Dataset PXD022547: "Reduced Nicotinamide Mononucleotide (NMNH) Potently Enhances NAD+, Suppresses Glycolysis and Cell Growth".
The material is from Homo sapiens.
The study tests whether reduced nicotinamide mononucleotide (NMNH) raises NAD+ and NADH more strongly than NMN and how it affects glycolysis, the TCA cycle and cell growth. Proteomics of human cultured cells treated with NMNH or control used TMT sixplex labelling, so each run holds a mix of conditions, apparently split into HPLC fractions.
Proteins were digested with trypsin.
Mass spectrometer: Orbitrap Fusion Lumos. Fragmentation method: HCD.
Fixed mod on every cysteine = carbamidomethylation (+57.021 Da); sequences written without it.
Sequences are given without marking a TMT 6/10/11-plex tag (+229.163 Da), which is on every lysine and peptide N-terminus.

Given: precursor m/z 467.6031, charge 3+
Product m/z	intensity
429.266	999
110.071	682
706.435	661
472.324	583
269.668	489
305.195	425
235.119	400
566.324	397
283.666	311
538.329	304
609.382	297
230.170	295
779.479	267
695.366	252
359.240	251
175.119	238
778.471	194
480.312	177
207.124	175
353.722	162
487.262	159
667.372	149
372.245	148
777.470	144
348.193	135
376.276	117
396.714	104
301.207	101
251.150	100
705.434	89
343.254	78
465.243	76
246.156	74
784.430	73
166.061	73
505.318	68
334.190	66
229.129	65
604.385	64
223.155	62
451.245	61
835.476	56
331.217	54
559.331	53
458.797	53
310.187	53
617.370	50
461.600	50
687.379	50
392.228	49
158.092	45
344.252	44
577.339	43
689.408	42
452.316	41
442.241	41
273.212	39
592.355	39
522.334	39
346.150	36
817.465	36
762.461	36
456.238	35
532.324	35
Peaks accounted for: 175.119 (y1 +R), 246.156 (y2 +A), 359.240 (y3 +L), 472.324 (y4 +L), 609.382 (y5 +H), 305.195 (y5^2), 706.435 (y6 +P), 353.722 (y6^2), 835.476 (y7 +E), 301.207 (b1 +A), 372.245 (b2 +A), 429.266 (b3 +G), 566.324 (b4 +H), 283.666 (b4^2), 695.366 (b5 +E), 396.714 (b6^2 +P), 465.243 (b7^2 +H), 158.092 (y1-17), 229.129 (y2-17), 592.355 (y5-17), 689.408 (y6-17), 817.465 (y7-18), 456.238 (b7-18^2), 273.212 (a1), 344.252 (a2), 538.329 (a4), 667.372 (a5), 461.600 (precursor-18^3), 207.124 (int. PH-28), 223.155 (int. HL-28), 235.119 (int. PH), 251.150 (int. HL), 532.324 (int. PHLLA), 110.071 (immonium H), 230.170 (whole tag)
Candidate: AAGHEPHLLAR - 0.99
Backbone bonds with an ion: 10 of 10 | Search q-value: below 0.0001 | From protein: 4-hydroxyphenylpyruvate dioxygenase-like protein (HPDL, Q96IR7) | Position in protein: 299-309 | Taxon: Homo sapiens | Stretches of unproven order: none